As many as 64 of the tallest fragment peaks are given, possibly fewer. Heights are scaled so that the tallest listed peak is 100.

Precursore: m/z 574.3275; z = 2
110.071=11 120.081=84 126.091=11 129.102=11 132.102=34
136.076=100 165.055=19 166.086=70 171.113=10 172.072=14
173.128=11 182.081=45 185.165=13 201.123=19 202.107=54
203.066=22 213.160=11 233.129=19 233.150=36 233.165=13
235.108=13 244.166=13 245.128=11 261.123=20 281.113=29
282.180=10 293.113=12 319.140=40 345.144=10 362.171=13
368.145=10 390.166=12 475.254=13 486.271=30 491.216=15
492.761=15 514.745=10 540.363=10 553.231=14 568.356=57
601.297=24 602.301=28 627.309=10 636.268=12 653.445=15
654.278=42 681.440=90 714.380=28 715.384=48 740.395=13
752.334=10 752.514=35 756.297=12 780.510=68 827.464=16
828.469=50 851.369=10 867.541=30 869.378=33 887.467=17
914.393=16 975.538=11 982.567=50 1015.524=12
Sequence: RQLGIIVSDF
Confidence in the match: firm
PTMs: none
Formula: C52H86N14O15
Monoisotopic mass: 1146.6397 Da
Error: +0.6 ppm
Intensity explained: 33%
Bonds covered: 5 of 9
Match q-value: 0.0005
Identified fragments:
110.071=11 [?] 120.081=84 [immonium F] 126.091=11 [?] 129.102=11 [?] 132.102=34 [?]
136.076=100 [?] 165.055=19 [?] 166.086=70 [y1] 171.113=10 [?] 172.072=14 [?]
173.128=11 [?] 182.081=45 [?] 185.165=13 [?] 201.123=19 [?] 202.107=54 [?]
203.066=22 [?] 213.160=11 [?] 233.129=19 [?] 233.150=36 [?] 233.165=13 [?]
235.108=13 [?] 244.166=13 [?] 245.128=11 [?] 261.123=20 [?] 281.113=29 [y2]
282.180=10 [?] 293.113=12 [?] 319.140=40 [?] 345.144=10 [?] 362.171=13 [?]
368.145=10 [y3] 390.166=12 [?] 475.254=13 [?] 486.271=30 [?] 491.216=15 [?]
492.761=15 [?] 514.745=10 [?] 540.363=10 [a5] 553.231=14 [?] 568.356=57 [b5]
601.297=24 [?] 602.301=28 [?] 627.309=10 [?] 636.268=12 [?] 653.445=15 [a6]
654.278=42 [?] 681.440=90 [b6] 714.380=28 [?] 715.384=48 [?] 740.395=13 [?]
752.334=10 [?] 752.514=35 [a7] 756.297=12 [?] 780.510=68 [b7] 827.464=16 [?]
828.469=50 [?] 851.369=10 [?] 867.541=30 [b8] 869.378=33 [?] 887.467=17 [?]
914.393=16 [?] 975.538=11 [?] 982.567=50 [b9] 1015.524=12 [?]
Looks chimeric with: TPYEYPYTL [z=2] - 132.102 is y1; 233.150 is y2; 362.171 is b3; 491.216 is b4; 654.278 is b5; 914.393 is b7

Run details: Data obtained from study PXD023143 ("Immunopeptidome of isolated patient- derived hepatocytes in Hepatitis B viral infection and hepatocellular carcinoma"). The origin of the sample is Homo sapiens. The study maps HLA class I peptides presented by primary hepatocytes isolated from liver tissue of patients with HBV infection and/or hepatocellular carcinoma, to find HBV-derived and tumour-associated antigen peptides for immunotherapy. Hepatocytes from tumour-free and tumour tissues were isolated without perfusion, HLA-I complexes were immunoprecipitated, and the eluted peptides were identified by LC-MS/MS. Sample details: extract: HLA-I bound peptides (immunoprecipitation). The spectra come from peptides that were not subjected to protease digestion. Mass spectrometer: Orbitrap Fusion Lumos. Fragmentation method: HCD.